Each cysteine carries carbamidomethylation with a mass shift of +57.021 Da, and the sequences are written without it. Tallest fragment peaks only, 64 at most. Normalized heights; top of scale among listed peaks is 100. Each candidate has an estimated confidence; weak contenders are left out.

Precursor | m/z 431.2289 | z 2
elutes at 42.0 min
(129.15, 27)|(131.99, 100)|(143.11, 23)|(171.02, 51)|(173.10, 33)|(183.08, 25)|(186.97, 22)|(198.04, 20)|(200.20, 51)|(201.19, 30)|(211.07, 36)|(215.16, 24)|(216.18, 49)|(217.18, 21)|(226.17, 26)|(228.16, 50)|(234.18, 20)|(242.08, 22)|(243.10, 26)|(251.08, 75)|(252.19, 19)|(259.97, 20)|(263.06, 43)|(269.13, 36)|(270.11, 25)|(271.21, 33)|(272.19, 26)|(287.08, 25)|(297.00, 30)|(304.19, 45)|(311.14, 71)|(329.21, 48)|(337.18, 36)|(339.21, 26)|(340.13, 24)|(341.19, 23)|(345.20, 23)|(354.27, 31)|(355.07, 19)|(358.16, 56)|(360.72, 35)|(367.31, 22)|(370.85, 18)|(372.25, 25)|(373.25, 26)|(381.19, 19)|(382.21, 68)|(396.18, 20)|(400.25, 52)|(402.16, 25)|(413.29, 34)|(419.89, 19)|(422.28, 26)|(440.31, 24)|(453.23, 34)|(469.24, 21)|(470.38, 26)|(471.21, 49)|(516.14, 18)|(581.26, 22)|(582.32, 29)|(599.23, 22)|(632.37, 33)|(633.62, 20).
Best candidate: LNTAAQML
ID confidence: 0.99
PTMs: none
Chemical formula: C36H64N10O12S
Monoisotopic mass: 860.4426 Da
Error: +0.8 ppm
Bonds covered: 6 of 7
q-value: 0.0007
Measured neutral mass: 860.443 Da
Stretches of unproven order: L1-N2
Identified fragments:
mz,ion
131.99,y1
200.20,a2
211.07,b2-NH3
228.16,b2
263.06,y2
311.14,b3-H2O
329.21,b3
382.21,b4-H2O
400.25,b4
422.28,parent-H2O++
453.23,b5-H2O
471.21,b5
581.26,b6-H2O
582.32,b6-NH3
599.23,b6

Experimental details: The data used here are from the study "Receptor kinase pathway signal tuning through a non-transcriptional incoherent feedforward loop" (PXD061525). The sample originates from Arabidopsis thaliana. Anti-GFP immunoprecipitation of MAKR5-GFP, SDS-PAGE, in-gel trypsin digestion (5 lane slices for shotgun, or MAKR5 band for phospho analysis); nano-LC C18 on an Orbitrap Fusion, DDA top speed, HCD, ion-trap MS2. Conditions of this sample: treatment: CLE45 peptide; material: roots; dose: 20 nM; time: 3 h treatment; extract: anti-GFP immunoprecipitate, gel lane 15-250 kDa. Peptides were produced with trypsin as the protease. Instrument: Orbitrap Fusion. Expect fragment mass errors of up to 0.5 m/z.